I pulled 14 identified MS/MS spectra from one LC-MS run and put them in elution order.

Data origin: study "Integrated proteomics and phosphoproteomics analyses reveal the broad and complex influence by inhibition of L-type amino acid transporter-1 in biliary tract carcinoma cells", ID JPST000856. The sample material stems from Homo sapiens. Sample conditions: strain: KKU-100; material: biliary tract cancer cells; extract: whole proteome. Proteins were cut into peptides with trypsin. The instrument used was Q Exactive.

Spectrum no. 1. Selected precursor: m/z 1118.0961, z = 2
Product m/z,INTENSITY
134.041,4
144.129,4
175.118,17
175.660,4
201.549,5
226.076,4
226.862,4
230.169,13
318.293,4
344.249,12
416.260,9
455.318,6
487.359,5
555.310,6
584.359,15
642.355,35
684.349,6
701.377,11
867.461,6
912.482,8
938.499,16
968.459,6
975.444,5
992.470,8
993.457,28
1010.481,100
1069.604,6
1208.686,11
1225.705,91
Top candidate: [+229.1629]-RGEEGHDPK[+229.1629]EPEQLR
Probability: 90%
Precursor mass error: -1.5 ppm
Measured neutral mass: 2234.178 Da
Stretches of unproven order: R1-E4, G5-D7, P8-E10, P11-E12, Q13-L14
What each peak is:
y1 175.118
tag ion 230.169
y3 416.260
internal PK[+229.1629] 455.318
b3-NH3 555.310
internal PK[+229.1629]E 584.359
y5 642.355
b4-NH3 684.349
b4 701.377
b7-H2O 992.470
b7-NH3 993.457
b7 1010.481
y8-NH3 1208.686
y8 1225.705

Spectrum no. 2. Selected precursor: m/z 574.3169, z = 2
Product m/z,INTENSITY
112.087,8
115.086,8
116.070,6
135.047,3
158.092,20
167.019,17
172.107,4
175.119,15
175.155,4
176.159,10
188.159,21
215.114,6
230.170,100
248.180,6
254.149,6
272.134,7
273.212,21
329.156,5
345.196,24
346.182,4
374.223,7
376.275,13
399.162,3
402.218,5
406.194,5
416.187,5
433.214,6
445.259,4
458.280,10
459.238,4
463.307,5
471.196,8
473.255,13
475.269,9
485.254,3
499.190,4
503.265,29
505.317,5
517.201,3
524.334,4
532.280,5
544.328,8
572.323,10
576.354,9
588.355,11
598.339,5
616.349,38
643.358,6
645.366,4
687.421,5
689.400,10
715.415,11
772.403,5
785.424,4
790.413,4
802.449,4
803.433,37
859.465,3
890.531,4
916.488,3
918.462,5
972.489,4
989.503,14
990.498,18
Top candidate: [+229.1629]-DGTLVSGGGR
Probability: 99%
Precursor mass error: -0.3 ppm
Measured neutral mass: 1146.619 Da
Stretches of unproven order: none
What each peak is:
imm(R-NH3) 112.087
y1-NH3 158.092
y1 175.119
y2-NH3 215.114
tag ion 230.170
y3-NH3 272.134
y4-NH3 329.156
b1 345.196
y4 346.182
a2 374.223
b2 402.218
y5-NH3 416.187
y5 433.214
a3 475.269
b3-H2O 485.254
b3 503.265
y6 532.280
a4 588.355
b4-H2O 598.339
b4 616.349
y7 645.366
a5 687.421
b5 715.415
y9-H2O 785.424
b6 802.449
y9 803.433
b7 859.465
b8 916.488

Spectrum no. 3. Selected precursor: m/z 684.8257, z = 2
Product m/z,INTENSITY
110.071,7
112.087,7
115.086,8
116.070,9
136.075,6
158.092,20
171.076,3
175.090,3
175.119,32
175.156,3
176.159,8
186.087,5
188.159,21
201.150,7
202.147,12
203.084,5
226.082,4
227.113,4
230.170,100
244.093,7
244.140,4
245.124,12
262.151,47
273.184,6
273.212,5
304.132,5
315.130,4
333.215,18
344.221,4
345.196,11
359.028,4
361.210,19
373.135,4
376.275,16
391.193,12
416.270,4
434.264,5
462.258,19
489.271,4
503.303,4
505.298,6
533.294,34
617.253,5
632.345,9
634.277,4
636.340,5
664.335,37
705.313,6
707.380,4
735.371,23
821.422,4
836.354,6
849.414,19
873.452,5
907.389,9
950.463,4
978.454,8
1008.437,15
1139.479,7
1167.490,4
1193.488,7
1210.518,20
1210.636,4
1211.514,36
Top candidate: [+229.1629]-MTAMANEESR
Probability: 99%
Precursor mass error: -0.6 ppm
Measured neutral mass: 1367.637 Da
Stretches of unproven order: none
What each peak is:
imm(R-NH3) 112.087
y1-NH3 158.092
internal AM-CO 175.090
y1 175.119
internal AN 186.087
internal AM 203.084
internal NE-H2O 226.082
tag ion 230.170
internal NE 244.093
y2-H2O 244.140
y2-NH3 245.124
y2 262.151
internal TAM 304.132
internal ANE 315.130
a1 333.215
b1 361.210
internal NEE 373.135
y3 391.193
a2 434.264
b2 462.258
a3 505.298
b3 533.294
y5-NH3 617.253
y5 634.277
a4 636.340
b4 664.335
y6 705.313
a5 707.380
b5 735.371
a6 821.422
y7 836.354
b6 849.414
y8 907.389
a7 950.463
b7 978.454
y9 1008.437

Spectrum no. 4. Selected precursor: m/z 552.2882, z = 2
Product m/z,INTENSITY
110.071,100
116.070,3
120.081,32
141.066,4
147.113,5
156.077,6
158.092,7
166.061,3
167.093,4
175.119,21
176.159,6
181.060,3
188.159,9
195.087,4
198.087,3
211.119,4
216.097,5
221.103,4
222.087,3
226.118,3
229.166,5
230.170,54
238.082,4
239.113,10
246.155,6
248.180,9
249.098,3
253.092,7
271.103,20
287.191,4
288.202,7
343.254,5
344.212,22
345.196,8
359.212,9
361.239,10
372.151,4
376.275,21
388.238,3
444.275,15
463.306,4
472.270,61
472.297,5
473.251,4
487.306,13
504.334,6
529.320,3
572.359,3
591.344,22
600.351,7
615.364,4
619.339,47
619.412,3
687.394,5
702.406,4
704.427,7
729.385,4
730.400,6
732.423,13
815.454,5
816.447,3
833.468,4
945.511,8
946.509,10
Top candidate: [+229.1629]-NQFITHD
Probability: 90%
Precursor mass error: +0.8 ppm
Measured neutral mass: 1102.562 Da
Stretches of unproven order: H6-D7
What each peak is:
imm(H) 110.071
imm(F) 120.081
internal TH-CO 211.119
internal TH-H2O 221.103
tag ion 230.170
internal TH 239.113
y2-H2O 253.092
y2 271.103
b1 344.212
y3 372.151
a2 444.275
b2 472.270
a3 591.344
b3 619.339
a4 704.427
b4 732.423
b5-H2O 815.454
b5-NH3 816.447
b5 833.468

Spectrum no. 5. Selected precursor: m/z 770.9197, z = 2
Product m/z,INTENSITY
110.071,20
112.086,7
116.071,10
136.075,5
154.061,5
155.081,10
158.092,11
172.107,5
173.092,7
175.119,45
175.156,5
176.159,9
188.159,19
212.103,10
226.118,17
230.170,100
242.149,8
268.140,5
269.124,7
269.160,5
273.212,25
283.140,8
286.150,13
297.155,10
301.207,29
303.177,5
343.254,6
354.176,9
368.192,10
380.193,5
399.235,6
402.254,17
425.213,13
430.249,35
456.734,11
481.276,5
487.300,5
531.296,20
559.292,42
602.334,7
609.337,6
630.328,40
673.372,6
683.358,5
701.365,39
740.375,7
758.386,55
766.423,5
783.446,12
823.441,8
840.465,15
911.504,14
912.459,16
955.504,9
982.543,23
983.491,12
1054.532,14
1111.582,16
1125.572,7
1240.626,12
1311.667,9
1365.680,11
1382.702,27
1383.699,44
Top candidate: [+229.1629]-AEEAAGPGAAALQR
Probability: 99%
Precursor mass error: +2.6 ppm
Measured neutral mass: 1539.825 Da
Stretches of unproven order: P7-G8
What each peak is:
imm(R-NH3) 112.086
internal GP 155.081
y1-NH3 158.092
y1 175.119
internal GPG 212.103
internal AGP 226.118
tag ion 230.170
internal LQ 242.149
a1 273.212
internal AGPG 283.140
y2-NH3 286.150
internal AAGP 297.155
b1 301.207
y2 303.177
internal PGAAA 368.192
y3-NH3 399.235
a2 402.254
b2 430.249
internal PGAAAL 481.276
y4 487.300
a3 531.296
b3 559.292
a4 602.334
b4 630.328
a5 673.372
b5-H2O 683.358
b5 701.365
b6-H2O 740.375
b6 758.386
y8-NH3 766.423
y8 783.446
y9-NH3 823.441
y9 840.465
y10 911.504
b8 912.459
a9 955.504
y11 982.543
b9 983.491
b10 1054.532
y12 1111.582
b11 1125.572
y13 1240.626

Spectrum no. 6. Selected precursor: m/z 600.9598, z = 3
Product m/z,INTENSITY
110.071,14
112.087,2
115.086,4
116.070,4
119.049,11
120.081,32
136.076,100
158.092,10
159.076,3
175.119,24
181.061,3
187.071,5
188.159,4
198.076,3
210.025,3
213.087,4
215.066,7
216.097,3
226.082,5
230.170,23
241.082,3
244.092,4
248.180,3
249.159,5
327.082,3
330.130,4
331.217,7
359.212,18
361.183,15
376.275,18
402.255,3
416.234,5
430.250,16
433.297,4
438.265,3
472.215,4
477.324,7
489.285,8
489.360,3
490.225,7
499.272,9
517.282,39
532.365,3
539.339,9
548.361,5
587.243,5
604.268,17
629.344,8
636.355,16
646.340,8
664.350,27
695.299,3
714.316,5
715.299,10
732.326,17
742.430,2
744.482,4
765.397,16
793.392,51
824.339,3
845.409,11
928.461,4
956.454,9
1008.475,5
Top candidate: [+229.1629]-EASFEYLQNEGER
Probability: 99%
Precursor mass error: +2.6 ppm
Measured neutral mass: 1799.858 Da
Stretches of unproven order: G11-E12
What each peak is:
imm(R-NH3) 112.087
imm(F) 120.081
imm(Y) 136.076
y1-NH3 158.092
internal AS 159.076
y1 175.119
internal EG 187.071
internal NE-CO 216.097
internal NE-H2O 226.082
tag ion 230.170
internal NE 244.092
a1 331.217
b1 359.212
y3 361.183
a2 402.255
b2 430.250
y4-H2O 472.215
a3 489.285
y4 490.225
b3-H2O 499.272
b3 517.282
y5-NH3 587.243
y5 604.268
a4 636.355
b4-H2O 646.340
b4 664.350
y6-H2O 714.316
y6-NH3 715.299
y6 732.326
a5 765.397
b5 793.392
y7 845.409
a6 928.461
b6 956.454
y8 1008.475

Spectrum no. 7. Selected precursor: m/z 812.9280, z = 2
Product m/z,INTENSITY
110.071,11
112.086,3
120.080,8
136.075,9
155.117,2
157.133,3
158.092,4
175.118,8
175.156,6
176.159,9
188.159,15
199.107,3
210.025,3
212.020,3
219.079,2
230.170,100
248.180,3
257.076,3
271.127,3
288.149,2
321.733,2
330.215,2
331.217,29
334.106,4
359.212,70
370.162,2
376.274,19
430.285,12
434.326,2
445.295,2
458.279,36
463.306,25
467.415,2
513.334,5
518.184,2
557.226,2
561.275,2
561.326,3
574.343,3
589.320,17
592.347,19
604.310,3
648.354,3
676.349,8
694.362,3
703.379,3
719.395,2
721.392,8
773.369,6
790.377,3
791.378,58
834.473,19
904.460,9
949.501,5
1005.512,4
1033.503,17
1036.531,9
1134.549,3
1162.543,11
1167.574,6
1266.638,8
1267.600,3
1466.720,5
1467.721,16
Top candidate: [+229.1629]-EVMSDLEESK[+229.1629]
Probability: 99%
Precursor mass error: -1.0 ppm
Measured neutral mass: 1623.841 Da
Stretches of unproven order: none
What each peak is:
internal MS 219.079
tag ion 230.170
a1 331.217
internal MSD 334.106
b1 359.212
y1 376.274
a2 430.285
y2-H2O 445.295
b2 458.279
y2 463.306
a3 561.326
y3-H2O 574.343
b3 589.320
y3 592.347
a4 648.354
b4 676.349
y4-H2O 703.379
y4 721.392
b5-H2O 773.369
b5 791.378
y5 834.473
b6 904.460
y6 949.501
a7 1005.512
b7 1033.503
y7 1036.531
a8 1134.549
b8 1162.543
y8 1167.574
y9 1266.638

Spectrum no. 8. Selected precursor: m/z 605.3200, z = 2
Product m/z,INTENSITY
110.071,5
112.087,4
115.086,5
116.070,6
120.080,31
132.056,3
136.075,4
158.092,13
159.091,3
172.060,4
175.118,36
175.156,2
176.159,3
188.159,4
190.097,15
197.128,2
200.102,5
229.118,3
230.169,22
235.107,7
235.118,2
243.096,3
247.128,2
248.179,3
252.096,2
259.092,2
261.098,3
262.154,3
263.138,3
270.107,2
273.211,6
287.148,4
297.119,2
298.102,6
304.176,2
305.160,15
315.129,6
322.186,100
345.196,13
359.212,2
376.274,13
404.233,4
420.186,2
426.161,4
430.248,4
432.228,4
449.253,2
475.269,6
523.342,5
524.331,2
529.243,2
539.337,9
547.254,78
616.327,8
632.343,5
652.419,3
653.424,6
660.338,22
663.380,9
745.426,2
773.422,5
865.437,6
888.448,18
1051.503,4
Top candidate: [+229.1629]-DSDIIDFR
Probability: 99%
Precursor mass error: +1.2 ppm
Measured neutral mass: 1208.625 Da
Stretches of unproven order: none
What each peak is:
imm(R-NH3) 112.087
imm(F) 120.080
y1-NH3 158.092
y1 175.118
internal DI 229.118
tag ion 230.169
y2-H2O 304.176
y2-NH3 305.160
y2 322.186
b1 345.196
a2 404.233
y3-NH3 420.186
b2 432.228
b3-H2O 529.243
b3 547.254
a4 632.343
b4 660.338
y5 663.380
a5 745.426
b5 773.422
y7 865.437
b6 888.448

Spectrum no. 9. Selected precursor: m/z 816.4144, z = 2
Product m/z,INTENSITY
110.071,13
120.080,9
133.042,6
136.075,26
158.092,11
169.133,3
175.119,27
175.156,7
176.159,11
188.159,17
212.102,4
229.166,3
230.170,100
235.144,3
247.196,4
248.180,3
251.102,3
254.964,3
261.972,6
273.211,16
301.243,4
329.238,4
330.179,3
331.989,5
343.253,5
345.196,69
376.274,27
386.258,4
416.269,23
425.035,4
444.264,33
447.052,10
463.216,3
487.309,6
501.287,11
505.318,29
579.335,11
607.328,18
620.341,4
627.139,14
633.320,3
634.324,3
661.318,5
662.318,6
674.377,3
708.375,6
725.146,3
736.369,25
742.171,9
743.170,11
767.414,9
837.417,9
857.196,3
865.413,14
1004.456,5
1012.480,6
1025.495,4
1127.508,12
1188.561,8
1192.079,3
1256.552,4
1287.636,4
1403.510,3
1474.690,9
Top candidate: [+229.1629]-DVYEEFDEK[+229.1629]
Probability: 99%
Precursor mass error: +0.6 ppm
Measured neutral mass: 1630.814 Da
Stretches of unproven order: none
What each peak is:
imm(F) 120.080
imm(Y) 136.075
tag ion 230.170
b1 345.196
y1 376.274
a2 416.269
b2 444.264
y2-H2O 487.309
y2 505.318
a3 579.335
b3 607.328
y3 620.341
a4 708.375
b4 736.369
y4 767.414
a5 837.417
b5 865.413
b6 1012.480
y6 1025.495
b7 1127.508
y7 1188.561
b8 1256.552
y8 1287.636

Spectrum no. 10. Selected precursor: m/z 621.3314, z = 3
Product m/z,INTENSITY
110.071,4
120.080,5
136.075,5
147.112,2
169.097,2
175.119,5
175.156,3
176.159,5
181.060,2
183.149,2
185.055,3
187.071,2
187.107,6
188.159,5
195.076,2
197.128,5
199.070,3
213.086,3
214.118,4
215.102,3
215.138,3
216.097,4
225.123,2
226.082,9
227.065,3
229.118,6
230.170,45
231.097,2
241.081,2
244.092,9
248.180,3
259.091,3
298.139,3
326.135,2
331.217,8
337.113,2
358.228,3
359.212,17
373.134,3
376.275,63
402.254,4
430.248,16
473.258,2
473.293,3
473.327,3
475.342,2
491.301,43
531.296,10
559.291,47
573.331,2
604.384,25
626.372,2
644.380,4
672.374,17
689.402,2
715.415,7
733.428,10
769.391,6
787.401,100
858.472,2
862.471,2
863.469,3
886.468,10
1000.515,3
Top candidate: [+229.1629]-EAELDVNEELDK[+229.1629]
Probability: 99%
Precursor mass error: +0.1 ppm
Measured neutral mass: 1860.972 Da
Stretches of unproven order: none
What each peak is:
internal DV-CO 187.107
internal VN 214.118
internal DV 215.102
internal NE-CO 216.097
internal NE-H2O 226.082
internal LD 229.118
tag ion 230.170
internal EE-CO 231.097
internal EE-H2O 241.081
internal NE 244.092
internal EE 259.091
a1 331.217
b1 359.212
internal NEE 373.134
y1 376.275
a2 402.254
b2 430.248
y2-H2O 473.293
y2 491.301
a3 531.296
b3 559.291
y3 604.384
a4 644.380
b4 672.374
y4-H2O 715.415
y4 733.428
b5-H2O 769.391
b5 787.401
a6 858.472
y5 862.471
b6 886.468
b7 1000.515

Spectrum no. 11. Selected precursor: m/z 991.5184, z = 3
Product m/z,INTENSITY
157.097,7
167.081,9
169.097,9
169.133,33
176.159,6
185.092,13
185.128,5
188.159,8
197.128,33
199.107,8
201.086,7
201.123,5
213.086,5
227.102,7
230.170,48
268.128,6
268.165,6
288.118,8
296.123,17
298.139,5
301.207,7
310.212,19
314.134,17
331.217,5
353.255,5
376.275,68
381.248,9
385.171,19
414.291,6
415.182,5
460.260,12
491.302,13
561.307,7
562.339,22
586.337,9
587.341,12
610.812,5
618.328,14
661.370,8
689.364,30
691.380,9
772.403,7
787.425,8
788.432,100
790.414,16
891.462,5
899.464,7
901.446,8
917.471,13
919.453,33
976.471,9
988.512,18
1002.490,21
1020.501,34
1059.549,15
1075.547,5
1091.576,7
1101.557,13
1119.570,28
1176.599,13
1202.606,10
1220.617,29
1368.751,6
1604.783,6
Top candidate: [+229.1629]-TETGATETVTPSEAPVLAAEPEADK[+229.1629]
Probability: 99%
Precursor mass error: +1.8 ppm
Measured neutral mass: 2971.533 Da
Stretches of unproven order: P11-A14, P15-L17
What each peak is:
internal PS-CO 157.097
internal PS-H2O 167.081
internal AP 169.097
internal PV-CO 169.133
internal PS 185.092
internal LA 185.128
internal PV 197.128
internal TP 199.107
internal EA 201.086
internal TV 201.123
internal EP 227.102
tag ion 230.170
internal APV 268.165
internal ETG 288.118
internal PSE-H2O 296.123
internal EAP 298.139
internal PVL 310.212
internal PSE 314.134
b1 331.217
y1 376.275
internal APVL 381.248
internal PSEA 385.171
internal TPSE 415.182
b2 460.260
y2 491.302
b3 561.307
y3 562.339
b4 618.328
a5 661.370
b5 689.364
y4 691.380
b6-H2O 772.403
y5 788.432
b6 790.414
a7 891.462
y6-H2O 899.464
b7-H2O 901.446
y6 917.471
b7 919.453
y7 988.512
b8-H2O 1002.490
b8 1020.501
y8 1059.549
a9 1091.576
b9-H2O 1101.557
b9 1119.570
b10-H2O 1202.606
b10 1220.617
y11 1368.751
b14 1604.783

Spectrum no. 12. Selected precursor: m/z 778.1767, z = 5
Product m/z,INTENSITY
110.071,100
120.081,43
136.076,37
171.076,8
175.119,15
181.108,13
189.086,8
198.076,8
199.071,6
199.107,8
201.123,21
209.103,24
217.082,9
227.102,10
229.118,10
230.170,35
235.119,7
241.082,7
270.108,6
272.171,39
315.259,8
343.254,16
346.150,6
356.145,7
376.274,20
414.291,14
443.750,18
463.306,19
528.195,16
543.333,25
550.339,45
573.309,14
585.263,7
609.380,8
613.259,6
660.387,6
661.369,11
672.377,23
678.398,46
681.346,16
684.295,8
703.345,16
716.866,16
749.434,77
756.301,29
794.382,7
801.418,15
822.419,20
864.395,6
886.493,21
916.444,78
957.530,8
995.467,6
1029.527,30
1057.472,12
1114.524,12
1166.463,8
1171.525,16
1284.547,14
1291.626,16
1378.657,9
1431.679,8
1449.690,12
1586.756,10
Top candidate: [+229.1629]-LAEEEDLFDSAHPEEGDLDLASESTAHAQSSK[+229.1629]
Probability: 99%
Precursor mass error: +1.0 ppm
Measured neutral mass: 3885.847 Da
Stretches of unproven order: F8-D9, P13-D17, L18-D19, S22-E23, S24-T25
What each peak is:
imm(H) 110.071
imm(F) 120.081
internal ST-H2O 171.076
internal AH-CO 181.108
internal ST 189.086
internal SE-H2O 199.071
internal PE-CO 199.107
internal DL-CO 201.123
internal AH 209.103
internal SE 217.082
internal PE 227.102
internal DL 229.118
tag ion 230.170
internal HP 235.119
a1 315.259
b1 343.254
internal PEE 356.145
y1 376.274
b2 414.291
y6(2+) 443.750
y2 463.306
internal PEEGD 528.195
b3 543.333
y3 550.339
y9(2+) 573.309
y4-H2O 660.387
y4-NH3 661.369
b4 672.377
y4 678.398
y11(2+) 681.346
y12(2+) 716.866
y5 749.434
b5 801.418
y6 886.493
b6 916.444
y7 957.530
b7 1029.527
b17(2+) 1057.472
b19(2+) 1171.525
b9 1291.626
b10 1378.657
b11-H2O 1431.679
b11 1449.690
b12 1586.756

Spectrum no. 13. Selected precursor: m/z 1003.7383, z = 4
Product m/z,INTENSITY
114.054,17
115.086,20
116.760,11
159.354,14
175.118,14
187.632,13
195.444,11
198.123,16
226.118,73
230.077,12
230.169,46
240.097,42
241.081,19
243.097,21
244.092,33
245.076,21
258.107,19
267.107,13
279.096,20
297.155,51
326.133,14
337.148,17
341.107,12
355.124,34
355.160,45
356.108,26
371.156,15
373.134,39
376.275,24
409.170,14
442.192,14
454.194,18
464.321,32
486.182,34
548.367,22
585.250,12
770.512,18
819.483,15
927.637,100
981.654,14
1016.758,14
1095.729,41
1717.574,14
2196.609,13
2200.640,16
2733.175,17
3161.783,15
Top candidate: [+42.0106]-AEQDVENDLLDYDEEEEPQAPQESTPAPPK[+229.1629]K[+229.1629]
Probability: 90%
Precursor mass error: +2.0 ppm
Measured neutral mass: 4010.924 Da
Stretches of unproven order: E6-A20, P21-T25, P26-A27, P28-K30
What each peak is:
b1 114.054
tag ion 230.169
b2 243.097
internal PQA 297.155
internal EPQ-H2O 337.148
internal EQD-H2O 355.124
internal EPQ 355.160
b3 371.156
internal EQD 373.134
y1 376.275
internal PQES 442.192
y4(2+) 464.321
b4 486.182
y6(2+) 548.367
b5 585.250
y11(2+) 819.483
y4 927.637
y5-NH3 981.654
y6 1095.729

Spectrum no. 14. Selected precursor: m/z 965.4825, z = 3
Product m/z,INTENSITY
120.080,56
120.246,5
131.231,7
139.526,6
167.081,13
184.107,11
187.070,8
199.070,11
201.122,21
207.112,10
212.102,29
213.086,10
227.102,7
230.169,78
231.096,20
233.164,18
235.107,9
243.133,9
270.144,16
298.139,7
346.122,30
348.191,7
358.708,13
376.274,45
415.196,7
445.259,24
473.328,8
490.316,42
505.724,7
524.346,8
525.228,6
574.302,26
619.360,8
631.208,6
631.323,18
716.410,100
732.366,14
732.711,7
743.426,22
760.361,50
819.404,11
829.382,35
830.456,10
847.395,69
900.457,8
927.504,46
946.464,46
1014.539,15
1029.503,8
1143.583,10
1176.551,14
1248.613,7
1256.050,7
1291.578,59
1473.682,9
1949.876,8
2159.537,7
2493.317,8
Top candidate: [+229.1629]-SQEGESVTEDISFLESPNPENK[+229.1629]
Probability: 99%
Precursor mass error: +0.8 ppm
Measured neutral mass: 2893.426 Da
Stretches of unproven order: S1-Q2, T8-E9, I11-L14
What each peak is:
imm(F) 120.080
internal PN-CO 184.107
internal EG 187.070
internal VT 201.122
internal SF-CO 207.112
internal PN 212.102
internal TE-H2O 213.086
internal PE 227.102
tag ion 230.169
internal TE 231.096
internal SF 235.107
internal LE 243.133
internal TED 346.122
internal ISF 348.191
y4(2+) 358.708
y1 376.274
b2 445.259
y2 490.316
b3 574.302
y3 619.360
b4 631.323
y4 716.410
a5 732.366
b5 760.361
a6 819.404
b6-H2O 829.382
y5 830.456
b6 847.395
y6 927.504
b7 946.464
y7 1014.539
b8-H2O 1029.503
y8 1143.583
b9 1176.551
b10 1291.578
b12-H2O 1473.682